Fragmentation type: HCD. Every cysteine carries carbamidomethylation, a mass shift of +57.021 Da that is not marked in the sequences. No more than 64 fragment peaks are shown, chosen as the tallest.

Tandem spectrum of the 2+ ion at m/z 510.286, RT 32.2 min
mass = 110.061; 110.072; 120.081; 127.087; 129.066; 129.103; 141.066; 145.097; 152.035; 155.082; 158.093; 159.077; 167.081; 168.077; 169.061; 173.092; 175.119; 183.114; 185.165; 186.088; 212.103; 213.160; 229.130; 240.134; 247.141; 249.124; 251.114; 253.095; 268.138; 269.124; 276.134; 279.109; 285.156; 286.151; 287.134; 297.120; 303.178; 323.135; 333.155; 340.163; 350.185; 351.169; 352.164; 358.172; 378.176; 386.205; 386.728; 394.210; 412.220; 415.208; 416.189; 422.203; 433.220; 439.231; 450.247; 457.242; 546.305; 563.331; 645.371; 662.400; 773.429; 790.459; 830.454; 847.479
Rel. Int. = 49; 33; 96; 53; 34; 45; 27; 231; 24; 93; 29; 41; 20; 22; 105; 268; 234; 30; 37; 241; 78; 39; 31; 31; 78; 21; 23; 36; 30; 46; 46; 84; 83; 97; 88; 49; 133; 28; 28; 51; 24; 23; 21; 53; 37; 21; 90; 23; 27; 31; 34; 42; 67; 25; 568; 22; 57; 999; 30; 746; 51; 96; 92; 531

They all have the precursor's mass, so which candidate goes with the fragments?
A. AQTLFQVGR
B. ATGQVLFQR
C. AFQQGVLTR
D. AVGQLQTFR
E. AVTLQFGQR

B
Per candidate, the matched b and y ions number 1 for A, 10 for B, 1 for C, 1 for D and 2 for E.

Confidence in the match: 99%
Fragment matches:
y1 +R	175.119
y2 +Q	303.178
y3 +F	450.247
y4 +L	563.331
y5 +V	662.400
y6 +Q	790.459
y7 +G	847.479
b2 +AT	173.092
b4 +GQ	358.172
b5 +V	457.242
y1-17	158.093
y2-17	286.151
y3-17	433.220
y4-17	546.305
y5-17	645.371
y6-17	773.429
y7-17	830.454
b2-18	155.082
b3-18	212.103
b4-18	340.163
b5-18	439.231
a2	145.097
int TG-18	141.066
int TG	159.077
int VL-28	185.165
int GQ	186.088
int VL	213.160
int TGQ-18	269.124
int FQ	276.134
int GQV	285.156
int TGQ	287.134
int TGQV	386.205
F immonium	120.081